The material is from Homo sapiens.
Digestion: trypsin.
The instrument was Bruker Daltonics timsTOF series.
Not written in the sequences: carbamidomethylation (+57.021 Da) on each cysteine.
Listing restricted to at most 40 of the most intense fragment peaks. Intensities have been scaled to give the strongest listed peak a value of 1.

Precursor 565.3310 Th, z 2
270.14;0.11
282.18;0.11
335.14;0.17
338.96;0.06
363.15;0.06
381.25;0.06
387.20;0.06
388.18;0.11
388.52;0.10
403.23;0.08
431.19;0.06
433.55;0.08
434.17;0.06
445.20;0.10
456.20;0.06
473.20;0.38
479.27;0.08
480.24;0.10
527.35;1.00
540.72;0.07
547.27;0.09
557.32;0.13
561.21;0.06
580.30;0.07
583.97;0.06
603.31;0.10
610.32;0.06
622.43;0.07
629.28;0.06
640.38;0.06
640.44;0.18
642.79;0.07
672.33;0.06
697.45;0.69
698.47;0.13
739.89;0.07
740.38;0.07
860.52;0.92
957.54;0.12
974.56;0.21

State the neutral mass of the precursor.
1128.647 Da [(m/z − 1.00728) × 2].

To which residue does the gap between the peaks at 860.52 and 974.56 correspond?
The gap is 114.04, which matches asparagine (N), residue mass 114.04.

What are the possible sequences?
- [Acetyl]-LNYGIPAIVK (0.85)

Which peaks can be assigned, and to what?
270.14: b2; 282.18: int IPA; 335.14: int NYG; 381.25: int PAIV; 473.20: b4-NH3; 479.27: y9-NH3^2+; 527.35: y5; 603.31: b5; 640.44: y6; 697.45: y7; 860.52: y8; 957.54: y9-NH3; 974.56: y9

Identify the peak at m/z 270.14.
m/z 270.14 represents b2, namely the first 2 residues (LN), charge 1+.

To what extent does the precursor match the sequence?
Compared with the calculated m/z (565.3344), the error amounts to -6.1 ppm.